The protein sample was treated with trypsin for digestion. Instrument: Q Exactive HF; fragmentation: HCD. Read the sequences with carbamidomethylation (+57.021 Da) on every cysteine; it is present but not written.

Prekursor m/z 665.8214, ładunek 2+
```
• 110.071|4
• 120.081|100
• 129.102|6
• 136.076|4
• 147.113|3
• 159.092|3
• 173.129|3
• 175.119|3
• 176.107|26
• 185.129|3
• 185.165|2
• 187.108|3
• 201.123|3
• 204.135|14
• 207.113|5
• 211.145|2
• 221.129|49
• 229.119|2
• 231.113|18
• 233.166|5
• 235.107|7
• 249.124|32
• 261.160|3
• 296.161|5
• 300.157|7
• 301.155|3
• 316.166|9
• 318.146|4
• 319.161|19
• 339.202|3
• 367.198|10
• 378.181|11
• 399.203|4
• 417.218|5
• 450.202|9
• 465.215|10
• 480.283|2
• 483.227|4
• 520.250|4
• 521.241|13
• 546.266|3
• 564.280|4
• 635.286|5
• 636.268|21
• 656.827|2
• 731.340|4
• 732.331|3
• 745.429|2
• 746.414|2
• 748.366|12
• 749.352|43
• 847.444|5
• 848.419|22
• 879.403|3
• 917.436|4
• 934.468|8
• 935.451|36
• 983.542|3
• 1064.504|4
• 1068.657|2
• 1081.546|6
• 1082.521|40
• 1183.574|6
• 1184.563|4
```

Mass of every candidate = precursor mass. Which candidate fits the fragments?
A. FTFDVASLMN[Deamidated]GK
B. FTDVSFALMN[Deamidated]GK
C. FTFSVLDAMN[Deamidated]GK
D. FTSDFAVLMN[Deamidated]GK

FTFSVLDAMN[Deamidated]GK, labeled C. Matching b and y ions: 8 for A, 7 for B, 13 for C and 8 for D.

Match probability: 0.99
What each peak is:
imm(F): 120.081
y1-18: 129.102
y1: 147.113
y2-17: 187.108
internal-LD-28: 201.123
y2: 204.135
internal-FS-28: 207.113
a2: 221.129
internal-LD: 229.119
b2-18: 231.113
internal-FS: 235.107
b2: 249.124
internal-LDA: 300.157
y3: 319.161
b3-18: 378.181
y4: 450.202
b4-18: 465.215
b4: 483.227
y5: 521.241
b5-18: 564.280
y6: 636.268
y7-18: 731.340
y7-17: 732.331
y7: 749.352
y8: 848.419
y9-18: 917.436
y9: 935.451
y10-18: 1064.504
y10: 1082.521
y11: 1183.574